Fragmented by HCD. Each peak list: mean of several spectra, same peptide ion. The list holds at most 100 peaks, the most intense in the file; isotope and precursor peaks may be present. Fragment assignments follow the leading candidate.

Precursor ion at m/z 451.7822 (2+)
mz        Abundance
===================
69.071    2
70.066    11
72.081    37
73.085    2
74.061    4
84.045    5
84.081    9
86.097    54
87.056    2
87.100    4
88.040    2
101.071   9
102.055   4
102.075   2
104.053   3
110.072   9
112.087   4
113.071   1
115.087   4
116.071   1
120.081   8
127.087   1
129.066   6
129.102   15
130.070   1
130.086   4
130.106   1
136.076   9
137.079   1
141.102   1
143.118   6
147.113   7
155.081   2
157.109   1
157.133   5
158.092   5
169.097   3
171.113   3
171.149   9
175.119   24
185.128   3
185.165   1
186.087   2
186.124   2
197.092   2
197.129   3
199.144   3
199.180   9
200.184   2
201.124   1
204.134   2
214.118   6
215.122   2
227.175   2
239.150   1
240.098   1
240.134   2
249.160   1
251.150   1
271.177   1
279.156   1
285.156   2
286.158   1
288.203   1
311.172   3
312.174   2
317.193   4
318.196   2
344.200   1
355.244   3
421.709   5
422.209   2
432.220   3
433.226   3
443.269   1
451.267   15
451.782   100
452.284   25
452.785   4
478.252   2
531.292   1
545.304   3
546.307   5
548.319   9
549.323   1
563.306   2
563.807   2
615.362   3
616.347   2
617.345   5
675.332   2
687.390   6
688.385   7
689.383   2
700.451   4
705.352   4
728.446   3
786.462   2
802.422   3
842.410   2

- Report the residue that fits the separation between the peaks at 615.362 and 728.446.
  The spacing comes out at 113.084. That corresponds to leucine or isoleucine (L/I), residue mass 113.084.

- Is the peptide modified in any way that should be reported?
  No, there is none to report.

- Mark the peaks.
  451.782 is precursor++ | 86.097 is imm. L/I | 72.081 is imm. V | 452.284 is precursor++ iso1 | 175.119 is y1 | 70.066 is imm. P | 548.319 is y4 | 136.076 is imm. Y | 171.149 is a2 | 687.390 is y5-NH3 | 158.092 is y1-NH3 | 700.451 is a6 | 87.100 is imm. L/I iso1 | 112.087 is imm. R-NH3 | 452.785 is precursor++ iso2 | 355.244 is b3 | 615.362 is b5 | 728.446 is b6 | 199.144 is b2 | 786.462 is y6-NH3 | 73.085 is imm. V iso1 | 288.203 is y2 | 531.292 is y4-NH3 | 344.200 is y5-NH3++ | 549.323 is y4 iso1 | 271.177 is y2-NH3 | 443.269 is precursor-NH3++ | 157.109 is y1-H2O | 137.079 is imm. Y iso1

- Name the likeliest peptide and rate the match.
  VVRPYIR
Conf.: confident

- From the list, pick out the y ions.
  y1, y2 and y4.